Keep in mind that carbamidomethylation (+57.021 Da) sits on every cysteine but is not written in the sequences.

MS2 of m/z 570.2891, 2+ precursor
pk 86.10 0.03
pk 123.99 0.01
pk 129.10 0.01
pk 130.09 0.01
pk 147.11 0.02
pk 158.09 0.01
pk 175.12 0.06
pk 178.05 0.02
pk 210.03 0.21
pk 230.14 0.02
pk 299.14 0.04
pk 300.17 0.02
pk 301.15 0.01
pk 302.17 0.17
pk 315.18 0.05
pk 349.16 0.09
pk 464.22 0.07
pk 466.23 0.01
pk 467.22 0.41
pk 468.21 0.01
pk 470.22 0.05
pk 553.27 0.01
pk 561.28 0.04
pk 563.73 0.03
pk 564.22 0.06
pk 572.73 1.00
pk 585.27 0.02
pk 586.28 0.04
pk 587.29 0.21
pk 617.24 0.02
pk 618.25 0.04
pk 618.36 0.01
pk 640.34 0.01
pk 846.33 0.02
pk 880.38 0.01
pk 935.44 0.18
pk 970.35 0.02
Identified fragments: 86.10 [immonium L/I], 129.10 [y1-H2O], 130.09 [y1-NH3], 147.11 [y1], 561.28 [precursor-H2O++], 618.36 [y5], 880.38 [b8]
Best candidate: EAGELPFNIK, carrying a sodium ion in place of a proton (+21.982 Da) at an undetermined site
Est. probability: 40%
Measured neutral mass: 1138.564 Da

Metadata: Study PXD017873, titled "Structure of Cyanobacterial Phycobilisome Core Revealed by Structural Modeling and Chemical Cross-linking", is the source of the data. Origin (species): Synechocystis sp. PCC 6803 substr. GT-S. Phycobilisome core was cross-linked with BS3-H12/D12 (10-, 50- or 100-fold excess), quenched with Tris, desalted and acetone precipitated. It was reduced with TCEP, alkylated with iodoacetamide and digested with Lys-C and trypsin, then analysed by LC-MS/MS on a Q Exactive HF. Recorded for this sample: treatment: BS3 chemical cross-linking. enzyme=trypsin. Instrument used: Q Exactive HF.